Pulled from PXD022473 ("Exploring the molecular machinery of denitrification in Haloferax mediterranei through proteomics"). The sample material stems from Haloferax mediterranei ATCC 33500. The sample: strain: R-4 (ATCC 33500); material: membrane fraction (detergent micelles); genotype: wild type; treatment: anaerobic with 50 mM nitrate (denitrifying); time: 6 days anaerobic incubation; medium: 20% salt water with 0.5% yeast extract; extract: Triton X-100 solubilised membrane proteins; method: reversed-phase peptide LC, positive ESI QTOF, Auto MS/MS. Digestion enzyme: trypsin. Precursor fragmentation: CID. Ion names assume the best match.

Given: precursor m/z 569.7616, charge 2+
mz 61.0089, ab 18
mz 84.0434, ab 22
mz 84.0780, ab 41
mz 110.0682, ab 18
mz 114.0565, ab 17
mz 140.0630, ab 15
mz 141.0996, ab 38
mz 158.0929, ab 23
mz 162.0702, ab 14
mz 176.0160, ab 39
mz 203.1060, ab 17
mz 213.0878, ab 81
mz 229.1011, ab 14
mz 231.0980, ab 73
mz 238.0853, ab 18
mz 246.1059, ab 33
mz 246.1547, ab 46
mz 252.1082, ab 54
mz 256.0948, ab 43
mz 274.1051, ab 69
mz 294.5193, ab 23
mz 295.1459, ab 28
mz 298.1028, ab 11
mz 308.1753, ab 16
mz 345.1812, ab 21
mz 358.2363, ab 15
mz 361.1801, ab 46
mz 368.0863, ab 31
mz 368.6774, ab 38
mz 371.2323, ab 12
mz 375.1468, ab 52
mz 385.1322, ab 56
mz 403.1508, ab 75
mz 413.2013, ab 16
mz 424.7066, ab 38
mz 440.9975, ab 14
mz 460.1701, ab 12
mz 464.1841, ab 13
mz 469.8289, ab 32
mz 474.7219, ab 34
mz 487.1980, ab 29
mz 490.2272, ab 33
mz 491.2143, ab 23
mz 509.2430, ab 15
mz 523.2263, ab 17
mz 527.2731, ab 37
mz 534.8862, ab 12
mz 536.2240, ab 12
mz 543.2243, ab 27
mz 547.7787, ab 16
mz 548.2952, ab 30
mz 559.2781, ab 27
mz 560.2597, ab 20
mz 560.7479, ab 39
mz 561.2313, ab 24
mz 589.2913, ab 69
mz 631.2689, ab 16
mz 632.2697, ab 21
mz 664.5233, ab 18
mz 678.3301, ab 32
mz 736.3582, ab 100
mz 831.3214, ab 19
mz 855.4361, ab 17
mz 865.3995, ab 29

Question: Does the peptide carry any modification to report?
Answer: No reportable modification.

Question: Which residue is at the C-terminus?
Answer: Arginine, written R.

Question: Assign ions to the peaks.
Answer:
mz,ion
246.15,y2
361.18,y3
490.23,y4
589.29,y5
295.15,y5^2
736.36,y6
368.68,y6^2
865.40,y7
274.11,b3
403.15,b4
158.09,y1-NH3
474.72,y8-H2O^2
256.09,b3-H2O
385.13,b4-H2O
631.27,b6-H2O
246.11,a3
375.15,a4
560.75,precursor-H2O^2
561.23,precursor-NH3^2
491.21,internal-FVED
84.04,Imm-E-H2O

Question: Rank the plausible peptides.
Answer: DGTEFVEDAR
Estimated probability: 90%

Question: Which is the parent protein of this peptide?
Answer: FAD-binding protein (HFX_1807, I3R5K1), residues 52 to 61.